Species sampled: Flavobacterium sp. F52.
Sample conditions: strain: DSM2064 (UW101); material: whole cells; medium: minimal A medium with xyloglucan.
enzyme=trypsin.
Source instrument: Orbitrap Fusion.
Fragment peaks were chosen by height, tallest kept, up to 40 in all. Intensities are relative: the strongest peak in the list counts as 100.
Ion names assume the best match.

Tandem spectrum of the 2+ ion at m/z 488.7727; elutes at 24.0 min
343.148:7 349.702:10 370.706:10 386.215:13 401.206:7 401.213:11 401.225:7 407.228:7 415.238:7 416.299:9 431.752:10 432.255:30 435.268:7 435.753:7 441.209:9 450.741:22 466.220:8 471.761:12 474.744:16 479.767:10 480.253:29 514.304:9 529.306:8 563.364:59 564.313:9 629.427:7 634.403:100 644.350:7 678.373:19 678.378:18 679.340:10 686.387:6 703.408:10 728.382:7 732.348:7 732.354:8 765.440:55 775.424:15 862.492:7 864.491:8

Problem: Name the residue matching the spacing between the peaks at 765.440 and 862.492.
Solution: The gap comes to 97.052. The residue that fits is proline (P), residue mass 97.053.

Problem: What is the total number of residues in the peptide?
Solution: Number of residues: 8.

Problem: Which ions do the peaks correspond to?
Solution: y3 +LKR at 416.299, y4 +F at 563.364, y5 +A at 634.403, y6 +M at 765.440, y7 +P at 862.492, y7^2 at 431.752, b3 +NPM at 343.148, p-H2O^2 at 479.767, p-NH3^2 at 480.253

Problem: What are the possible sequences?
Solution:
#1 NPMAFLKR (confidence 99%)

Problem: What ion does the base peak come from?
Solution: m/z 634.403 is identified as y5, representing the last 5 residues (AFLKR), charge 1+.